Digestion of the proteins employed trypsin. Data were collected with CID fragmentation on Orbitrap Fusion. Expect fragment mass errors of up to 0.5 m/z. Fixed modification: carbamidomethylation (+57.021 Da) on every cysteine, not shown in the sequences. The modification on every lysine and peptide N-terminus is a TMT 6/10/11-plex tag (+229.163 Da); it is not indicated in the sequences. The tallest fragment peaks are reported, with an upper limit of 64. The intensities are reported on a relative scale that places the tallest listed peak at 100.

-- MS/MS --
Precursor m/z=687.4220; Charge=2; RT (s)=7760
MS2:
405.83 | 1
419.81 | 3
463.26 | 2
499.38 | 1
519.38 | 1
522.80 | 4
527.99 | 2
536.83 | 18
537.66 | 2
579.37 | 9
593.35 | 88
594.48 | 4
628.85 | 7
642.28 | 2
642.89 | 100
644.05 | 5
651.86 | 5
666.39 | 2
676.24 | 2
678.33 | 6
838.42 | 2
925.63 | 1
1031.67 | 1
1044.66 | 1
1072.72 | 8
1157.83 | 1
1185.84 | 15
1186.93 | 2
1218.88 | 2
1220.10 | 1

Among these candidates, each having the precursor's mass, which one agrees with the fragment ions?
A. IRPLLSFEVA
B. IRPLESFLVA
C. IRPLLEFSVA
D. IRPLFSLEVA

The answer is B. Ion matches (b and y): 5 for A, 11 for B, 5 for C and 5 for D.

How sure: very strong
What each peak is:
499.38: b2
419.81: b5(2+)
925.63: b6
1072.72: b7
536.83: b7(2+)
1185.84: b8
593.35: b8(2+)
642.89: b9(2+)
579.37: b3-NH3
1186.93: b8 13C